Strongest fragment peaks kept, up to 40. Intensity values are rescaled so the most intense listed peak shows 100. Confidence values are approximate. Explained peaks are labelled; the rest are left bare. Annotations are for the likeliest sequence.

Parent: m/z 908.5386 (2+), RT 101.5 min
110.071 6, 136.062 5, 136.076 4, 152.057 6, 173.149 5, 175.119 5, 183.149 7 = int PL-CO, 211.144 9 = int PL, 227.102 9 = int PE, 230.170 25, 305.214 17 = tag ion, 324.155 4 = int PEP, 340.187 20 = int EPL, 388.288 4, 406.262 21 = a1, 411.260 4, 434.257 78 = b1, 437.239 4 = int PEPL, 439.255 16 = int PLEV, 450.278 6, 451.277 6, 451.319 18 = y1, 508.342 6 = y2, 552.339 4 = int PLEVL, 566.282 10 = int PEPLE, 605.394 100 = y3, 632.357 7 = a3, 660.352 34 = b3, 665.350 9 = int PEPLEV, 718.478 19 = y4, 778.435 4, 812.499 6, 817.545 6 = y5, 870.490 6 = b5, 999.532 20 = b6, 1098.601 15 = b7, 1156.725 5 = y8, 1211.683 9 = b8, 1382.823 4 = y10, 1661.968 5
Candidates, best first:
* [TMTpro]-EPEPLEVLPGK[TMTpro] (0.99)
Mods: a TMTpro tag on the N-terminus and a TMTpro tag on K11 | Theoretical neutral mass: 1815.0639 Da | Precursor error: -0.7 ppm | Cleavages seen: 8 of 10 | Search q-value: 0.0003 | From protein: Titin (TTN, Q8WZ42) | Location: 6825-6835 | Observed mass: 1815.063 Da

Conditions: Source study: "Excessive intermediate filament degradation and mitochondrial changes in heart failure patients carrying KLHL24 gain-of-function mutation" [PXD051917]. Source species: Homo sapiens. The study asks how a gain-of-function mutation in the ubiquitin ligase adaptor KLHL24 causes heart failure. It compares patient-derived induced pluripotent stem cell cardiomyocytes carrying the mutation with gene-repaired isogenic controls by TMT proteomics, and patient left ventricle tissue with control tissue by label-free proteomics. Proteins were proteolysed with trypsin. The fragmentation method was HCD, and the measurements were made on Orbitrap Exploris 480.